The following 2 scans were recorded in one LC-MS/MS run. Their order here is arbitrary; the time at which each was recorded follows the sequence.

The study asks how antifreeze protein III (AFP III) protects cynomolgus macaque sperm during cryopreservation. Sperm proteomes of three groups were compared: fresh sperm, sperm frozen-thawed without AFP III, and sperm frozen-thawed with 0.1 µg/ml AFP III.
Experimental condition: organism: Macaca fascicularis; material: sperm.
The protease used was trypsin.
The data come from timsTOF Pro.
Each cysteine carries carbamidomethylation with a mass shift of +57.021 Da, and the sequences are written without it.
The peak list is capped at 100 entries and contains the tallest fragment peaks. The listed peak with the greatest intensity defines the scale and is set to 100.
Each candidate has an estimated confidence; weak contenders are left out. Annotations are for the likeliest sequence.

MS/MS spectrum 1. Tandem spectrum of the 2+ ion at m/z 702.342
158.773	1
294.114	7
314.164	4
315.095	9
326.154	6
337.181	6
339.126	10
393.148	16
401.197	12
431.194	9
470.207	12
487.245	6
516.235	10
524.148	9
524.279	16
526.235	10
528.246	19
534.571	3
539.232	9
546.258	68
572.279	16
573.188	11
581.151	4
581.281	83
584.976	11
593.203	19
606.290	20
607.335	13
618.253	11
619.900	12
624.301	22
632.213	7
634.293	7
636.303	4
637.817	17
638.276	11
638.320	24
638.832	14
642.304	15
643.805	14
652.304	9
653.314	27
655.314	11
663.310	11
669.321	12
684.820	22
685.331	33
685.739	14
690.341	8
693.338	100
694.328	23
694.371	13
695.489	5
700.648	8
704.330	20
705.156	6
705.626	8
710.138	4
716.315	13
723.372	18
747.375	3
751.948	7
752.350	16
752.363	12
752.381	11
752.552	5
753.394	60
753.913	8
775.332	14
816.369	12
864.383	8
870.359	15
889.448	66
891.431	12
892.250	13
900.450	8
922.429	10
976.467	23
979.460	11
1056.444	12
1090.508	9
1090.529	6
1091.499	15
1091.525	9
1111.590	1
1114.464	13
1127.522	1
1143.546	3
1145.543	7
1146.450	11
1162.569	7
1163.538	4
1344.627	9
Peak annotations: 524.279 y4 | 653.314 y5 | 752.381 y6 | 889.448 y7 | 976.467 y8 | 1090.529 y9 | 581.281 y10^2 | 637.817 y11^2 | 314.164 b3 | 652.304 b6 | 636.303 y5-NH3 | 1143.546 y10-H2O | 572.279 y10-H2O^2 | 634.293 b6-H2O | 606.290 b11-H2O^2 | 624.301 a6 | 693.338 p-H2O^2 | 638.320 y11^2 isotope
Best match: EIANSHVEYSVR
Certainty: very strong, 99%
tR = 16.7 min

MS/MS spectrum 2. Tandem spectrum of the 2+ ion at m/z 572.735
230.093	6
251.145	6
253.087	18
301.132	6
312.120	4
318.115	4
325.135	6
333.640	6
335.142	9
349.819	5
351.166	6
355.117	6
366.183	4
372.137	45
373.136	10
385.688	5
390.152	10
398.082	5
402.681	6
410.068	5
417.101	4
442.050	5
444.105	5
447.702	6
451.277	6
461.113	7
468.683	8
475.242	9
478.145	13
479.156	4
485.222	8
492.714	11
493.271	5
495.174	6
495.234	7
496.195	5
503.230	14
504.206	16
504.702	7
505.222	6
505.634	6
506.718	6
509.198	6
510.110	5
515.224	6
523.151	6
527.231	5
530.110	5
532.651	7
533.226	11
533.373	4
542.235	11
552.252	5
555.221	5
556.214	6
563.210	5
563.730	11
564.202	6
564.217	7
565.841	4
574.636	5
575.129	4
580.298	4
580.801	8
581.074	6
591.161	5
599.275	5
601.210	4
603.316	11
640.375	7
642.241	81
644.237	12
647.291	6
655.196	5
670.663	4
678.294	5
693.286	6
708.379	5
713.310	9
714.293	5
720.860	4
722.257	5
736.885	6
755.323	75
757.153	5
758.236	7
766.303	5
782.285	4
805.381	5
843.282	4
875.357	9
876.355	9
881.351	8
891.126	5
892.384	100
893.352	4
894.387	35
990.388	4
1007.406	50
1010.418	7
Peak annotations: 335.142 y2 | 495.174 y3 | 642.241 y4 | 755.323 y5 | 892.384 y6 | 1007.406 y7 | 504.206 y7^2 | 253.087 b2 | 503.230 b4 | 478.145 y3-NH3 | 875.357 y6-NH3 | 990.388 y7-NH3 | 372.137 b3-H2O | 485.222 b4-H2O | 563.730 p-H2O^2 | 564.217 p-NH3^2 | 251.145 internal-HI | 876.355 y6-NH3 isotope
Best match: HDHIFCCR
Certainty: very strong, 99%
tR = 18.1 min